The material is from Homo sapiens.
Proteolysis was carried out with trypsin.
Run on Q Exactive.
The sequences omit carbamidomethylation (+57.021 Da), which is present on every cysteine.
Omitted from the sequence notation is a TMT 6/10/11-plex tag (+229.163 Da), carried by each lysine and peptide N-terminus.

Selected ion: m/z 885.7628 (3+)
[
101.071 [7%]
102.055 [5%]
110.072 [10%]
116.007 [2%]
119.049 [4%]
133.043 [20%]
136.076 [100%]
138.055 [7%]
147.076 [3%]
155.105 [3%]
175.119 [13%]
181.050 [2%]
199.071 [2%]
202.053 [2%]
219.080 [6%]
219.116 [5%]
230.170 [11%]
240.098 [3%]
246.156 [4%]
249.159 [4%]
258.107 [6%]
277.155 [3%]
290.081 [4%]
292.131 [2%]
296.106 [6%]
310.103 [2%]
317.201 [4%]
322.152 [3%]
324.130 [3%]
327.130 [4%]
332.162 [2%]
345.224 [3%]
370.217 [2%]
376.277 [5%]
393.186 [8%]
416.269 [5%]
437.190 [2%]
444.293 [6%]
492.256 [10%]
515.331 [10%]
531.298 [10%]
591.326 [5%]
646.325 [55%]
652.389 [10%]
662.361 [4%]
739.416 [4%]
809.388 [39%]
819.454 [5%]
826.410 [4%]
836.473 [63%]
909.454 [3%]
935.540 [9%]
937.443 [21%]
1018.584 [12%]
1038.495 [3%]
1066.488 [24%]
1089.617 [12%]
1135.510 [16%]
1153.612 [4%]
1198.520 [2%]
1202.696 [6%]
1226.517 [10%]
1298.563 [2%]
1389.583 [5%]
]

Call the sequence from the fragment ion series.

With m/z 885.7628 and charge 3+, the precursor has a neutral mass of 2654.267 Da.

y series | from C-terminus | start H2O + H+ (19.018):
y1 175.119: +156.101 = R
y2 246.156: +71.037 = A
y3 345.224: +99.068 = V
y4 444.293: +99.069 = V
y5 515.331: +71.038 = A
y6 652.389: +137.058 = H
y7 739.416: +87.027 = S
y8 836.473: +97.057 = P
y9 935.540: +99.067 = V
y11 1153.612: +218.072 = a mass that would fit A + M(+15.99), or M + S
Remaining mass between the last y ion and MH+: 1501.66 = residues not identified by this step

b ions, from the N-terminus, starting at a proton (1.007):
b1 317.201: +316.194 = S with the terminal +229.16
b2 416.269: +99.068 = V
b3 531.298: +115.029 = D
b4 646.325: +115.027 = D
b5 809.388: +163.063 = Y
b6 937.443: +128.055 = Q
b7 1066.488: +129.045 = E
b8 1226.517: +160.029 = C(+57.02)
b9 1389.583: +163.066 = Y

Across the two ladders, b 1389.583 to the complement of y 1153.612: 113.09 = L/I

Together the steps give SVDDYQECYL[218.072]VPSHAVVAR, with each open stretch written as its mass. L stands for leucine or isoleucine, which have the same mass.

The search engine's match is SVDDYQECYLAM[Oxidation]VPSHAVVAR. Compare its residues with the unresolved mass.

AM[Oxidation] weighs 218.073, for the gap of 218.072.
Whole peptide: calculated 2654.267 Da, measured 2654.267.

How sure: 99%
Assignments: 101.071 [imm(Q)]; 102.055 [imm(E)]; 110.072 [imm(H)]; 133.043 [imm(C(cam))]; 136.076 [imm(Y)]; 175.119 [y1]; 219.080 [int AM[Oxidation]]; 230.170 [cleaved tag]; 240.098 [int QE-H2O]; 246.156 [y2]; 249.159 [int YL-CO]; 258.107 [int QE]; 277.155 [int YL]; 290.081 [int EC]; 292.131 [int YQ]; 317.201 [b1]; 322.152 [int PSH]; 332.162 [int LAM[Oxidation]]; 345.224 [y3]; 370.217 [y7^2+]; 393.186 [int PSHA]; 416.269 [b2]; 444.293 [y4]; 492.256 [int PSHAV]; 515.331 [y5]; 531.298 [b3]; 591.326 [int PSHAVV]; 646.325 [b4]; 652.389 [y6]; 739.416 [y7]; 809.388 [b5]; 819.454 [y8-NH3]; 836.473 [y8]; 909.454 [a6]; 935.540 [y9]; 937.443 [b6]; 1018.584 [y10-CH4SO]; 1038.495 [a7]; 1066.488 [b7]; 1089.617 [y11-CH4SO]; 1153.612 [y11]; 1198.520 [a8]; 1202.696 [y12-CH4SO]; 1226.517 [b8]; 1389.583 [b9]